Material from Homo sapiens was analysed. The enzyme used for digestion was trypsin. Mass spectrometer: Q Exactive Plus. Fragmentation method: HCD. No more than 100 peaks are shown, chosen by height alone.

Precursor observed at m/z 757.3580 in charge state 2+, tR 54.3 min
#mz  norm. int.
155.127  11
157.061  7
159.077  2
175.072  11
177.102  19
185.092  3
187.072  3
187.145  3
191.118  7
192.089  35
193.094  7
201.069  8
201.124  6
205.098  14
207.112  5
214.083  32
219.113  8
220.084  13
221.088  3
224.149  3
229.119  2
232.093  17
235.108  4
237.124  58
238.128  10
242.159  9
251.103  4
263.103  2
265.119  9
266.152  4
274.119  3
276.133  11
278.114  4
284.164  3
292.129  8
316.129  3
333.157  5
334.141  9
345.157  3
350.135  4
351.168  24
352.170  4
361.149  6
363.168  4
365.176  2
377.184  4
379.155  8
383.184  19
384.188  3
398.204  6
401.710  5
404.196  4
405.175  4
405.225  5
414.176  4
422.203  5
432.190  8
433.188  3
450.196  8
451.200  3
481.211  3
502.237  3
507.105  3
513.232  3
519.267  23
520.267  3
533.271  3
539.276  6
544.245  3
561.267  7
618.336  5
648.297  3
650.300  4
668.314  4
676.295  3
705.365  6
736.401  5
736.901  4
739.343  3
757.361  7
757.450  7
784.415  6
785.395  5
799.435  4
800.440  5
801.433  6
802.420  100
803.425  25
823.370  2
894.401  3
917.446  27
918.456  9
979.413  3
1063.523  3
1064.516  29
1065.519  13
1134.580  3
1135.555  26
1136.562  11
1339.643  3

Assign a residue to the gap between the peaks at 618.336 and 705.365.
Delta = 87.029; match: serine (S) (residue mass 87.032).

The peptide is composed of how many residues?
Peptide length = 14 residues.

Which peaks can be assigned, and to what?
155.13 y1 +K[Label:13C(6)15N(2)]; 242.16 y2 +S; 405.23 y3 +Y; 519.27 y4 +N; 618.34 y5 +V; 705.37 y6 +S; 802.42 y7 +P; 401.71 y7²⁺; 917.45 y8 +D; 1064.52 y9 +F; 1135.56 y10 +A; 1339.64 y12 +GF; 175.07 b2 +SS; 232.09 b3 +G; 450.20 b5 +FA; 224.15 y2-H2O; 502.24 y4-NH3; 784.42 y7-H2O; 785.40 y7-NH3; 157.06 b2-H2O; 214.08 b3-H2O; 361.15 b4-H2O; 432.19 b5-H2O; 422.20 a5; 757.36 p²⁺; 177.10 GF-CO internal; 185.09 PS internal; 191.12 FA-CO internal; 205.10 GF internal; 219.11 FA internal; 235.11 FD-CO internal; 251.10 YS internal; 263.10 FD internal; 274.12 SGF-H2O internal; 276.13 GFA internal; 278.11 NY internal; 292.13 SGF internal; 334.14 AFD internal; 363.17 SGFA internal; 377.18 VNY internal; 398.20 PSVN internal; 481.21 FAFD internal; 561.27 PSVNY internal; 648.30 PSVNYS internal; 451.20 b5+i; 520.27 y4+i; 803.43 y7+i; 918.46 y8+i; 1065.52 y9+i; 1136.56 y10+i

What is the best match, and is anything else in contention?
SSGFAFDPSVNYSK[Label:13C(6)15N(2)], probability 0.99

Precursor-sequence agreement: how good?
The theoretical m/z is 757.3561, which gives an error of +2.5 ppm.

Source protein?
E3 ubiquitin-protein ligase TRIM22 (TRIM22, Q8IYM9), residues 383 to 396.

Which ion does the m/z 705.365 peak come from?
m/z 705.365, ion y6, the last 6 residues (SVNYSK), charge 1+.

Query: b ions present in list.
b2, b3 and b5.